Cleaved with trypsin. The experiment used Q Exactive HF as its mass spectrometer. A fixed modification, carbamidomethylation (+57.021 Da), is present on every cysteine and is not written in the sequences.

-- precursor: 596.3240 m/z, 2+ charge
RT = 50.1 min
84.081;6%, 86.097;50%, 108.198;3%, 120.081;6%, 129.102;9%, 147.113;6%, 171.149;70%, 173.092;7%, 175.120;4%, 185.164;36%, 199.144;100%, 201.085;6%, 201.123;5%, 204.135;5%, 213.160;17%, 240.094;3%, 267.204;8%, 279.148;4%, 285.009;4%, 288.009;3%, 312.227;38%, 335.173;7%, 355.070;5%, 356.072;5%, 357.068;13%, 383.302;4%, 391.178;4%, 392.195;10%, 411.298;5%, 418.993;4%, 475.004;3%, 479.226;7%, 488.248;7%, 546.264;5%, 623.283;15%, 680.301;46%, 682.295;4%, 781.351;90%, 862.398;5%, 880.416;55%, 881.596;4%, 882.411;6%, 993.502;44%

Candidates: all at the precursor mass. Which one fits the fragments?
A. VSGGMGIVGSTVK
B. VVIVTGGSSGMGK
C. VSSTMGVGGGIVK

The peptide is VVIVTGGSSGMGK (B). Per candidate, the matched b and y ions number 1 for A, 14 for B and 1 for C.

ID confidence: very high, 99%
Fragment ions: imm. K-NH3 (84.081), imm. L/I (86.097), y1-H2O (129.102), y1 (147.113), a2 (171.149), int VI-CO (185.164), b2 (199.144), int VT (201.123), y2 (204.135), int VI (213.160), b3 (312.227), y3 (335.173), a4 (383.302), y9^2 (391.178), y4 (392.195), b4 (411.298), y5 (479.226), y11-H2O^2 (488.248), y7 (623.283), y8 (680.301), y9 (781.351), y10-H2O (862.398), y10 (880.416), y11 (993.502)